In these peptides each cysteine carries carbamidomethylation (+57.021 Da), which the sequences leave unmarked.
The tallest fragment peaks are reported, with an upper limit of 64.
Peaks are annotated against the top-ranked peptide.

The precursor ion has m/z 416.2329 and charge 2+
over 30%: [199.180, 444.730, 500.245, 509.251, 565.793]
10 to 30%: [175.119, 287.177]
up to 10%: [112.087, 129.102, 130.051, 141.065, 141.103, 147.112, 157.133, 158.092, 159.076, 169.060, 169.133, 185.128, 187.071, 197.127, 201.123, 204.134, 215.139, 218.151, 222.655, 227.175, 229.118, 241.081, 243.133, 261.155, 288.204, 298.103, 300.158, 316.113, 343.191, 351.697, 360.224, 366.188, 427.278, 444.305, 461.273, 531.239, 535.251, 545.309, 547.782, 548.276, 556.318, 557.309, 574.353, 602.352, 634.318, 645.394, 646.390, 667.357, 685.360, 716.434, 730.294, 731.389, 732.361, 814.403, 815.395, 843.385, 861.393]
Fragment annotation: 147.11: y1+ +K; 261.16: y2+ +N; 360.22: y3+ +V; 461.27: y4+ +T; 574.35: y5+ +L; 645.39: y6+ +A; 187.07: b2+ +EG; 685.36: b7+; 129.10: y1-H2O+; 343.19: y3-NH3+; 169.06: b2-H2O+; 159.08: a2+
What it could be:
1. EGALTVNK [very likely]
Mods: none
Error: +1.8 ppm
Cleavages seen: 6 of 7
Observed mass: 830.451 Da
Order taken from the database: E1-G2

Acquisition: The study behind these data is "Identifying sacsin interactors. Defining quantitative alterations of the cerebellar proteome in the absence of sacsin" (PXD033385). Species listed for the study: Homo sapiens and Mus musculus. Sample conditions: strain: C57BL/6; material: cerebellum; genotype: Sacs knockout; extract: whole tissue lysate (8 M urea); method: Orbitrap Exploris 480. Proteolysis: trypsin. The fragmentation method was HCD.